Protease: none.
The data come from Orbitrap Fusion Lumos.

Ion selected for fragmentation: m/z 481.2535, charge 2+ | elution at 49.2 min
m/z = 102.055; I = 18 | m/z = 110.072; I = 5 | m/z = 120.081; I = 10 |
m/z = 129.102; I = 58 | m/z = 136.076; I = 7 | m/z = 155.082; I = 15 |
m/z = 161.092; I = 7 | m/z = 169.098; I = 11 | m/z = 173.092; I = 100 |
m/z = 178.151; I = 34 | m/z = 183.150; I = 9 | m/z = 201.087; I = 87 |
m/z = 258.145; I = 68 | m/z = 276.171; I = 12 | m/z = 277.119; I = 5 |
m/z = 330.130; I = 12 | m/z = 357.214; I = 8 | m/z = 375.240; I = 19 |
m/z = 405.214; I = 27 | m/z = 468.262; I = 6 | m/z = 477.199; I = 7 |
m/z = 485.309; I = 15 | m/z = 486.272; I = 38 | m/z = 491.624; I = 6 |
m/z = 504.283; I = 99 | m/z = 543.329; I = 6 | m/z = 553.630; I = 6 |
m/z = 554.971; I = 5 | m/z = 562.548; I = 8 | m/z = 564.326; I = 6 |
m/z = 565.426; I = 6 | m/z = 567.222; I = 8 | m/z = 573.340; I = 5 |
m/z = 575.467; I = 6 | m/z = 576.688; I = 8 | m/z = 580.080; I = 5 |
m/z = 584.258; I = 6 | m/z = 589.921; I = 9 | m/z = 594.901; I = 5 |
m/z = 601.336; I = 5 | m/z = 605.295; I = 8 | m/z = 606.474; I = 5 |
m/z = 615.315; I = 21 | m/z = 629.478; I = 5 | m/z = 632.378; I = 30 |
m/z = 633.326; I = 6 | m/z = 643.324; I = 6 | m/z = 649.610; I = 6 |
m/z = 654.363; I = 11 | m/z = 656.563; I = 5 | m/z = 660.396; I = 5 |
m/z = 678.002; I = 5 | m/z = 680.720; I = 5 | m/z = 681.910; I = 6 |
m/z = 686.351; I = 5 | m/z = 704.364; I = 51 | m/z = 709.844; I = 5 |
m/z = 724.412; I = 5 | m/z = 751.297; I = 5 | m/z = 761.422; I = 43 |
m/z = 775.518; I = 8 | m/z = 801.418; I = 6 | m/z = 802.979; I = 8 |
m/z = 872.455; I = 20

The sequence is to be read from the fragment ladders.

The precursor is at m/z 481.2535, its charge is 2+, and its neutral mass is 960.492 Da.

From the C-terminus, the y series, with water plus one proton (19.018) as its origin:
y2 161.092: +142.074 = perhaps A + A
y3 258.145: +97.053 = P
y4 357.214: +99.069 = V
y5 485.309: +128.095 = K
y6 632.378: +147.069 = F
y7 761.422: +129.044 = E
MH+ exceeds the last y ion by 200.08, corresponding to a gap consistent with A + E, or C + P

Reading from the N-terminal end, the b series starts at a proton (1.007):
b2 201.087: +200.080 = a gap consistent with A + E, or C + P
b3 330.130: +129.043 = E
b4 477.199: +147.069 = F
b5 605.295: +128.096 = K
b6 704.364: +99.069 = V
b7 801.418: +97.054 = P
b8 872.455: +71.037 = A
From the last b ion to the whole peptide (MH+, less water): 71.03 = A

The steps fix [200.080 Da]EFKVPAA, where a mass stands for residues that they leave open.

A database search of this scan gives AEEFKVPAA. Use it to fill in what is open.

200.080 Da is AE, whose residues add up to 200.080.
Whole peptide: calculated 960.492 Da, measured 960.492.

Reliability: 99%
Peak identities: a2 (173.092) | internal EFKV (504.283) | b2 (201.087) | y3 (258.145) | b6 (704.364) | y7 (761.422) | y6 (632.378) | internal EFK (405.214) | b8 (872.455) | internal FKV (375.240) | imm. E (102.055) | y5 (485.309) | b3 (330.130) | internal FK (276.171) | internal PA (169.098) | imm. F (120.081) | y4 (357.214) | b5 (605.295) | b4 (477.199) | y2 (161.092) | b7 (801.418) | b6-18 (686.351) | internal EF (277.119)